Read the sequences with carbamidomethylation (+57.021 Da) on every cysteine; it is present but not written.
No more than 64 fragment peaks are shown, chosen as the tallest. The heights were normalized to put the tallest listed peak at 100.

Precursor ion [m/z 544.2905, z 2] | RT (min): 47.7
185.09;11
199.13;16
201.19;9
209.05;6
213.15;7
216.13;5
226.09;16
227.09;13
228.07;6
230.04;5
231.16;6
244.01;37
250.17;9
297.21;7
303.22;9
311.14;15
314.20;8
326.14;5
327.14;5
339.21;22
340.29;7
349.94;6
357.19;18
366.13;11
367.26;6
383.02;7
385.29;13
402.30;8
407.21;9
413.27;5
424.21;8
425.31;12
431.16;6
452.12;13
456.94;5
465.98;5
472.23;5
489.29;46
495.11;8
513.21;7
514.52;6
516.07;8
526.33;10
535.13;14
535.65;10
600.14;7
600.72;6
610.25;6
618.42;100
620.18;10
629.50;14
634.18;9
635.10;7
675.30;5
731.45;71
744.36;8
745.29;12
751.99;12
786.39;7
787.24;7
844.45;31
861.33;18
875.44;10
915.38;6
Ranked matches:
1. ENLLESVQR - 99%
Modifications: none
Molecular formula: C45H78N14O17
Bond coverage: 6 of 8
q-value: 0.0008
Precursor neutral mass: 1086.566 Da
Residues whose order the peaks leave open: E1-N2, Q8-R9
Matched peaks: 216.13 -> a2, 226.09 -> b2-H2O, 244.01 -> b2, 303.22 -> y2, 339.21 -> b3-H2O, 357.19 -> b3, 366.13 -> y6(2+), 385.29 -> y3-NH3, 402.30 -> y3, 472.23 -> y4-NH3, 489.29 -> y4, 535.13 -> precursor-H2O(2+), 618.42 -> y5, 731.45 -> y6, 844.45 -> y7

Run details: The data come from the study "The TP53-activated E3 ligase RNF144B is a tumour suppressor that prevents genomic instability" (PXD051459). The sample was taken from Mus musculus. The study asks which proteins the TP53 target E3 ubiquitin ligase RNF144B controls during suppression of transformation. Oncogene-expressing (E1A and HRas G12V) mouse embryonic fibroblasts carrying a control shRNA against Renilla luciferase or an shRNA against Rnf144b were compared by label-free steady-state proteomics in three biological replicates each. Sample details: material: oncogene-expressing (E1A, HRas G12V) mouse embryonic fibroblasts; genotype: Rnf144b knockdown (shRNA); medium: DMEM with 10% FBS. Digestion enzyme: trypsin. Instrument and fragmentation method: Orbitrap Eclipse, HCD. Fragment masses are of low resolution, good to about 0.5 m/z.